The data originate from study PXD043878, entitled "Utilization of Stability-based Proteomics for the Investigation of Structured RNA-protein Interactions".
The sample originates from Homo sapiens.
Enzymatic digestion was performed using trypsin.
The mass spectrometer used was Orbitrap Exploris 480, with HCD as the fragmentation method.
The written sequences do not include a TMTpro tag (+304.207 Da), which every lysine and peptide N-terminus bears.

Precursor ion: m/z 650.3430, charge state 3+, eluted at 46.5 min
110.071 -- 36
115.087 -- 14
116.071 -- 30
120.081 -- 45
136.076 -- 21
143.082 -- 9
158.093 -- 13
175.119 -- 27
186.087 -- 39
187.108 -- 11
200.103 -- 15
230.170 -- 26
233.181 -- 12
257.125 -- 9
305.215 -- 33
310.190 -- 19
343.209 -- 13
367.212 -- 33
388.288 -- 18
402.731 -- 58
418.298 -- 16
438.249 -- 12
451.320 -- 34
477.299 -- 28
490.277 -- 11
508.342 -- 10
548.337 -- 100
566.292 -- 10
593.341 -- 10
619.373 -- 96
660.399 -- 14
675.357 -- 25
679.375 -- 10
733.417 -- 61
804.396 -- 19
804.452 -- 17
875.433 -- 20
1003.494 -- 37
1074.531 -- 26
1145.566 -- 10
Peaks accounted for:
115.087 AA-CO internal
116.071 y1
120.081 immonium F
143.082 AA internal
158.093 AN-CO internal
186.087 AN internal
187.108 y2
200.103 AAG internal
257.125 AAN internal
305.215 cleaved tag
343.209 y3
477.299 b2
490.277 y4
548.337 b3
619.373 b4
675.357 y6
733.417 b5
804.396 y7
804.452 b6
875.433 y8
1003.494 y10
1074.531 y11
1145.566 y12
Shortlist:
* TAAANAAAGAAENAFRAP, very high, 99%
Formula: C77[13C]7H134N24[15N]2O27; Monoisotopic mass: 1948.0087 Da; Precursor mass error: -0.8 ppm; Explained intensity: 65%; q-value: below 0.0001; Protein match: Secretory carrier-associated membrane protein 3 (SCAMP3, O14828); Position in protein: 330-347; Neutral mass: 1948.007 Da